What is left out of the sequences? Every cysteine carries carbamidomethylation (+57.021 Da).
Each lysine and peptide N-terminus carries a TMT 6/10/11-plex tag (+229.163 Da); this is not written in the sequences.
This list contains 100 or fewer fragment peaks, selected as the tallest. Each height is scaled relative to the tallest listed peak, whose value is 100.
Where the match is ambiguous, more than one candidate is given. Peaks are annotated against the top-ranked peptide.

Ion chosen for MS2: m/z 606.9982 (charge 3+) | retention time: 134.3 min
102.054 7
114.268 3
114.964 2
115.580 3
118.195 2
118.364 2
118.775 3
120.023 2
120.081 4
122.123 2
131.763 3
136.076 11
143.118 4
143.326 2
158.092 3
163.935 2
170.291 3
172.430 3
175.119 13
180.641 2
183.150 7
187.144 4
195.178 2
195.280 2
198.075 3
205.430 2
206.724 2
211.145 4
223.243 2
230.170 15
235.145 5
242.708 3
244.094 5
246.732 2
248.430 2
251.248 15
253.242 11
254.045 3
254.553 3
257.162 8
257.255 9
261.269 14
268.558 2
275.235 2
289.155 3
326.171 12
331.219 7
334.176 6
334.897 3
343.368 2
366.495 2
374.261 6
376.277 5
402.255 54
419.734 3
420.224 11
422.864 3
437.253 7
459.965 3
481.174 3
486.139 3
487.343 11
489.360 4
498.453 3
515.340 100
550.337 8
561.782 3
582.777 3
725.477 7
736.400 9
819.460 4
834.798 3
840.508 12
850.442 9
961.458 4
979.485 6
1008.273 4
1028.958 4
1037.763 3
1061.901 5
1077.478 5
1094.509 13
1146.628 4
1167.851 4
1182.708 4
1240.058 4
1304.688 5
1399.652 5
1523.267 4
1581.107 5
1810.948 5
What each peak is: y_1 +R 175.119, y_3 +YV 437.253, y_4 +I 550.337, y_6 +EG 736.400, y_7 +N 850.442, y_8 +E 979.485, y_9 +D 1094.509, b_1 +T 331.219, b_2 +A 402.255, b_3 +L 515.340, b_5 +PL 725.477, b_6 +D 840.508, y_1-NH3 158.092, y_2-NH3 257.162, y_3-NH3 420.224, y_9-NH3 1077.478, a_2 374.261, a_3 487.343, int. LP-CO 183.150, int. LP 211.145, int. EN 244.094, int. PLD 326.171, int. GIY 334.176, imm. E 102.054, imm. Y 136.076, cleaved tag 230.170
Putative peptide: TALPLDENEGIYVR
Chance of being right: 0.50
Alternative assignments: TAIPLDENEGIYVR (0.50)
Leucine and isoleucine cannot be told apart here.
Neutral mass: 1817.973 Da

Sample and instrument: The sample material stems from Mytilus galloprovincialis. Experimental condition: run type: fraction series; material: gills; mixed conditions: control, solvent control (acetone) and TDCPP 10 µg/L at 7 and 28 days; extract: high pH reversed-phase peptide fraction; fraction: fraction 3. The proteins were cleaved with trypsin. Analysis was carried out on LTQ Orbitrap Elite.